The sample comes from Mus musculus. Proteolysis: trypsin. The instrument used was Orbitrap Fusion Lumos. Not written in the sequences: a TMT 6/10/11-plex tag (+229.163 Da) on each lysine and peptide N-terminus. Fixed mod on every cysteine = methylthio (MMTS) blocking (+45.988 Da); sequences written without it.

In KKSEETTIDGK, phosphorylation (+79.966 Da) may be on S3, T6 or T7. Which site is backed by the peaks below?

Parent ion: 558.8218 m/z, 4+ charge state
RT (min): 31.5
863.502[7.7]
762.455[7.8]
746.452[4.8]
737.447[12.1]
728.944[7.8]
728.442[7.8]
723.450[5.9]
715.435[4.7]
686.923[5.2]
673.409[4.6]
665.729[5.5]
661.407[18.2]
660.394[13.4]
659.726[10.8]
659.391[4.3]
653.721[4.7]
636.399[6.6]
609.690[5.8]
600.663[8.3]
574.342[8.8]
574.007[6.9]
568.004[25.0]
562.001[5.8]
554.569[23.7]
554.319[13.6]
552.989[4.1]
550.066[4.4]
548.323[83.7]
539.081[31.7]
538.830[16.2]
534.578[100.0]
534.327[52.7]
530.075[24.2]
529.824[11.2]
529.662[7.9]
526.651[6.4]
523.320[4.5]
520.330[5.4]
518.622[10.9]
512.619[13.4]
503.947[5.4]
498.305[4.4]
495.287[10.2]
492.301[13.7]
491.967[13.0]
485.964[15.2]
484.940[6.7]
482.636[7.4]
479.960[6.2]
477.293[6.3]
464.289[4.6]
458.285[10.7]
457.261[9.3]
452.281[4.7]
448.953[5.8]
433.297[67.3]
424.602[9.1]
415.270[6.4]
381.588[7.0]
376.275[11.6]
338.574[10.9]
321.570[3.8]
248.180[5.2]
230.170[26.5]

b5 3+ at 457.261 and y6 at 863.502 can be matched with the modification on S3, but not with it on T6. Ion(s) b5 3+ at 457.261, y5 at 762.455 and y6 at 863.502: match for S3, no match for T7. The modified site is S3, giving KKS(ph)EETTIDGK.

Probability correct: 98%
Annotation: 534.578 (p-H3PO4 4+ isotope), 548.323 (y3), 433.297 (y2), 534.327 (p-H3PO4 4+), 230.170 (whole tag), 554.569 (p-NH3 4+), 661.407 (y4), 554.319 (p-H2O 4+), 737.447 (b7-H3PO4 2+), 376.275 (y1), 457.261 (b5 3+), 600.663 (b9 3+), 762.455 (y5), 863.502 (y6), 636.399 (b5-H3PO4 2+), 686.923 (b6-H3PO4 2+)